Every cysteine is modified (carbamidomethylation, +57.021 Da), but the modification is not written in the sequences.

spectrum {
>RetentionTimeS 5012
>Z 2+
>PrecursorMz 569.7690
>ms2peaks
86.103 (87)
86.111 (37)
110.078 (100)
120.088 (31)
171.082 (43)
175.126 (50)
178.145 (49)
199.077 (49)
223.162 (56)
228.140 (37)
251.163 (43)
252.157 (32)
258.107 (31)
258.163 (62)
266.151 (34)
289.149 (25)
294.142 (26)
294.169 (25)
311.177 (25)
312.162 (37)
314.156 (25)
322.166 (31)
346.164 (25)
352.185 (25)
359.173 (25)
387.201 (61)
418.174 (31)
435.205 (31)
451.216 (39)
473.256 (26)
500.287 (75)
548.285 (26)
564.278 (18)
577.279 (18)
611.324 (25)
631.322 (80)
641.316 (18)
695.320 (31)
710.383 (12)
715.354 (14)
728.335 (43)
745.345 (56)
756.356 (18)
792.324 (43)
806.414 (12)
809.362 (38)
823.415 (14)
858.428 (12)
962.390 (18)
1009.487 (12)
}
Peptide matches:
  ESLNM(+15.99)IEMR 0.85
  something else 0.15
Modifications: oxidation on M5 | Precursor error: +6.7 ppm | Matched intensity: 14% | Bonds covered: 5 of 8 | Source protein: Polyribonucleotide nucleotidyltransferase (pnp, O25812) | Protein's organism: Helicobacter pylori | Stretches of unproven order: S2-L3, E7-R9
Fragment matches:
435.205: y3
548.285: y4
695.320: y5
809.362: y6
1009.487: y8
418.174: y3-NH3
631.322: y5-CH4SO

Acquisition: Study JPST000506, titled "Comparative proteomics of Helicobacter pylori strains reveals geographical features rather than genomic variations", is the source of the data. The sample: organism: Helicobacter pylori. The digestion used trypsin.